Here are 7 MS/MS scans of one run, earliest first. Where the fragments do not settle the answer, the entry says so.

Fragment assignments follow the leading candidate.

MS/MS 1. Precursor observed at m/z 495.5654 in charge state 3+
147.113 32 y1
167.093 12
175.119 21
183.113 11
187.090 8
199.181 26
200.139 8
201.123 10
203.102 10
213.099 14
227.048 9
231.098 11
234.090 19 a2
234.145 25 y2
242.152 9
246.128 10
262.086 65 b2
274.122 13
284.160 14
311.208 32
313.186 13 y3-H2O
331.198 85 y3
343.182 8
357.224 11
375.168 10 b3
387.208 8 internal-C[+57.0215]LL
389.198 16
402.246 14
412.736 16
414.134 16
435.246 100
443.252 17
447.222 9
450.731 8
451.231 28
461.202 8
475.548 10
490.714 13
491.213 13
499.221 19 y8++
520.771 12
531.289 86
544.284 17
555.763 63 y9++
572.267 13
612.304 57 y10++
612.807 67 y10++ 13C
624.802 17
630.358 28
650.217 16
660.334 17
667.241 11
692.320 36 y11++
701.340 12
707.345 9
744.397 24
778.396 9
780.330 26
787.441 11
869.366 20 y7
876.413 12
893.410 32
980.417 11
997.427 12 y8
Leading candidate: TC[+57.0215]LLQNDH[+57.0215]DPSK
Match confidence: 60%
Lower-ranked matches: TC[+57.0215]LLQND[+57.0215]HDPSK [5%]; TC[+57.0215]LLQNDHD[+57.0215]PSK [5%]
The fragments leave the site open.

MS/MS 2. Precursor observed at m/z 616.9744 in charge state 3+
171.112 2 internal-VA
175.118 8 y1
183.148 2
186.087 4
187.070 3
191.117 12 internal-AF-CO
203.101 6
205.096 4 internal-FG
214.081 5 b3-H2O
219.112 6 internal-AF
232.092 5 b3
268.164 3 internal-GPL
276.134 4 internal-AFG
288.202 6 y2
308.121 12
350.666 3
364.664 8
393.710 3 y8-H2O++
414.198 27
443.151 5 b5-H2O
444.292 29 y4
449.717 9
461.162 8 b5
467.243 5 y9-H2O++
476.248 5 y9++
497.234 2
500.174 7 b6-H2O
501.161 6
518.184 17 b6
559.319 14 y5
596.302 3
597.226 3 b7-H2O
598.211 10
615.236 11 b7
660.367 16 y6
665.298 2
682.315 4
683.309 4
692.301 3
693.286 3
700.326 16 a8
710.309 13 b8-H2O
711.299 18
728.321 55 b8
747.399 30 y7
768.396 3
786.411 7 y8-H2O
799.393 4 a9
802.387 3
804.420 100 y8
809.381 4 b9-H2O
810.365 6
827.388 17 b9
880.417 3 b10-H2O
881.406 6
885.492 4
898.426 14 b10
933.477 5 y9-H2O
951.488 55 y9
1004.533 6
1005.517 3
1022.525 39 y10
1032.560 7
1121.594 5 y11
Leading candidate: SSGGD[+57.0215]GPLVAFGSTDGVIR
Match confidence: 35%
Lower-ranked matches: [+57.0215]-SSGGDGPLVAFGSTDGVIR [15%]
The fragments leave the site open.

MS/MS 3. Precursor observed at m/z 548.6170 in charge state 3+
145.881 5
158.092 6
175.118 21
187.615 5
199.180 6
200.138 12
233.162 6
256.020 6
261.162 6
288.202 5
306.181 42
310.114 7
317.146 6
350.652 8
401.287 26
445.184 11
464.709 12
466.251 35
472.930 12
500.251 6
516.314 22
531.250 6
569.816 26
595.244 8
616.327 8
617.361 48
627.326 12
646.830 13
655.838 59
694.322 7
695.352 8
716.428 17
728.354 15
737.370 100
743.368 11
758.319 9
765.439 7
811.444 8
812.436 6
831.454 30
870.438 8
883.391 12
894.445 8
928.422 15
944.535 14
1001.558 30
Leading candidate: no confident match

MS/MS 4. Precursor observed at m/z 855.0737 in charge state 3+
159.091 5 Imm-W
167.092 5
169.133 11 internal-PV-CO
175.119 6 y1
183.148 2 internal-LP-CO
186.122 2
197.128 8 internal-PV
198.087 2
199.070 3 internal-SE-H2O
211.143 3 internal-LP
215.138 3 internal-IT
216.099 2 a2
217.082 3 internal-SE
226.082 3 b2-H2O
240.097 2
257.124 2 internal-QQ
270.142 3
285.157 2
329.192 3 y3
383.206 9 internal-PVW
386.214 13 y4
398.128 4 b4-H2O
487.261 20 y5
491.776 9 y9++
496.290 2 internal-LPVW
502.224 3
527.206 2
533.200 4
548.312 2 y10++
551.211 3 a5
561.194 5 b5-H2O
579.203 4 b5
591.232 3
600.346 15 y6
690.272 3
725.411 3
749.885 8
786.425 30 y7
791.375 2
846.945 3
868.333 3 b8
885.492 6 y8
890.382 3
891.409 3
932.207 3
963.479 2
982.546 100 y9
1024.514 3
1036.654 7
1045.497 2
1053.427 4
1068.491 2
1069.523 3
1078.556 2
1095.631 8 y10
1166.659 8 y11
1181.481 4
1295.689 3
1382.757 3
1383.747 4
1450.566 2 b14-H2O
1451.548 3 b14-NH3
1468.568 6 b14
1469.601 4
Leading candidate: ENN[+0.9840]GYSTTGQQSEALPVWITGPGR
Match confidence: 95%

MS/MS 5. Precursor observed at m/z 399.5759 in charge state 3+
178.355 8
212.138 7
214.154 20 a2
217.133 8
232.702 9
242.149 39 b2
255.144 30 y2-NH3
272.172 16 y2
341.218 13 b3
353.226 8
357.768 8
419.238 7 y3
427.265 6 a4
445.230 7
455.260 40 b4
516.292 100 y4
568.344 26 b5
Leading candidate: [+57.0215]-LAVNLIPFPR
Match confidence: 75%

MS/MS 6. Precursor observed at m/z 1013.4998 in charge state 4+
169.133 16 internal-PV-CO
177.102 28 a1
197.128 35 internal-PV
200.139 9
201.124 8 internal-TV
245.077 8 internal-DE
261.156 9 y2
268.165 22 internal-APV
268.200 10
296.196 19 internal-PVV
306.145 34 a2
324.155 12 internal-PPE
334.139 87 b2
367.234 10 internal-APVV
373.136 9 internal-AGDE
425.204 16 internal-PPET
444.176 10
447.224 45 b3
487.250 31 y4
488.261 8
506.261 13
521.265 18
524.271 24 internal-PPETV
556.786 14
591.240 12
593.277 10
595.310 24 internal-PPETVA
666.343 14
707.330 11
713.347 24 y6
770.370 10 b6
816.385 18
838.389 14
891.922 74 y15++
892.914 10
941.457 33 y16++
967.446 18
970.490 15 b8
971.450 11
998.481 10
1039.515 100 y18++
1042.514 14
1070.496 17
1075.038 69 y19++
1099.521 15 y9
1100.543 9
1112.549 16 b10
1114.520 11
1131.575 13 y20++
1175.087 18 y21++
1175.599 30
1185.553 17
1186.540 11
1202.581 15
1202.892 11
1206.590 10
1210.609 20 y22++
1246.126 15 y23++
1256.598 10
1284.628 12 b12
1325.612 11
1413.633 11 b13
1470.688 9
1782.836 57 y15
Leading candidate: [+57.0215]-FELPPETVAAGDEFAASLAPVVPESEQLKEEPEPENK
Match confidence: 50%
Lower-ranked matches: FE[+57.0215]LPPETVAAGDEFAASLAPVVPESEQLKEEPEPENK [20%]
The fragments leave the site open.

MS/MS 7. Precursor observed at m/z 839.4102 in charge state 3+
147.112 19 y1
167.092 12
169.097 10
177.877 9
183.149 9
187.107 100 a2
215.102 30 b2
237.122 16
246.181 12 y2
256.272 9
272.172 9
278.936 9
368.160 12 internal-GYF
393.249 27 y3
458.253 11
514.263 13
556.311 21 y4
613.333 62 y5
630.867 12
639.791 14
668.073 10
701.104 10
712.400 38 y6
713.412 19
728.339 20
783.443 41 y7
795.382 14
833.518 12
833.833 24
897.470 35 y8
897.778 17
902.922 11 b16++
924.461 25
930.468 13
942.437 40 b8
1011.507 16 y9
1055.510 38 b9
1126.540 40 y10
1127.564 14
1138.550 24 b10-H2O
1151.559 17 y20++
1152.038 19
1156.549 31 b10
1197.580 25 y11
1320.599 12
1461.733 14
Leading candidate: DVDGLTH[+57.0215]FLTYADNNAVGYFVK
Match confidence: 65%
Lower-ranked matches: DVD[+57.0215]GLTHFLTYADNNAVGYFVK [10%]
The fragments leave the site open.

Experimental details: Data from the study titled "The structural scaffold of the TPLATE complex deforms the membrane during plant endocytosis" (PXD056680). The sample originates from Arabidopsis thaliana. The study determines the structure and flexibility of the plant TPLATE endocytic complex by integrative structural approaches including crosslinking mass spectrometry. Proteolysis was carried out with trypsin.